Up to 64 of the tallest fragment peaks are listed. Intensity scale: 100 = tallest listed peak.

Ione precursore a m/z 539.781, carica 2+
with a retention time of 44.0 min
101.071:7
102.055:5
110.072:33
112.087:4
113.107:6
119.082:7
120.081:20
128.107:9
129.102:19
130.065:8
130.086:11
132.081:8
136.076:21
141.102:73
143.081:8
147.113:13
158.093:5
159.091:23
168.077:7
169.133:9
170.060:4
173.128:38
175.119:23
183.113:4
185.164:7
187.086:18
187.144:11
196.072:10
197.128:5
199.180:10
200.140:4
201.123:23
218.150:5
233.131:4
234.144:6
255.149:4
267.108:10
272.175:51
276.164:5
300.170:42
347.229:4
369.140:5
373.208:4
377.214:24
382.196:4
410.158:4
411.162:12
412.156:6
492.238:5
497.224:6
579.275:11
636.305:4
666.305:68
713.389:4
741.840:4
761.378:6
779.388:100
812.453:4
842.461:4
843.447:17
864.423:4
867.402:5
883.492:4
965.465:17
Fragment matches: 175.119 (y1 +R); 276.164 (y2 +T); 377.214 (y3 +T); 492.238 (y4 +D); 579.275 (y5 +S); 666.305 (y6 +S); 779.388 (y7 +I); 965.465 (y8 +W); 300.170 (b2 +IW); 158.093 (y1-17); 761.378 (y7-18); 272.175 (a2); 173.128 (internal IS-28); 183.113 (internal IS-18); 201.123 (internal IS); 112.087 (imm(R-17)); 159.091 (imm(W))
Top candidate: IWISSDTTR, 0.99
PTMs: none
Bonds covered: 8 of 8
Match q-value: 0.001
Protein: Eukaryotic translation initiation factor 4G1, isoform B (eIF4G1, A8DZ29)
Protein's organism: Drosophila melanogaster
Neutral mass: 1077.547 Da
Specificity: one end was not made by the enzyme
Order not shown by the fragments: none

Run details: The biological material was derived from Drosophila melanogaster. Peptides were produced with trypsin as the protease. The measurements used Q Exactive as the mass spectrometer and HCD for fragmentation.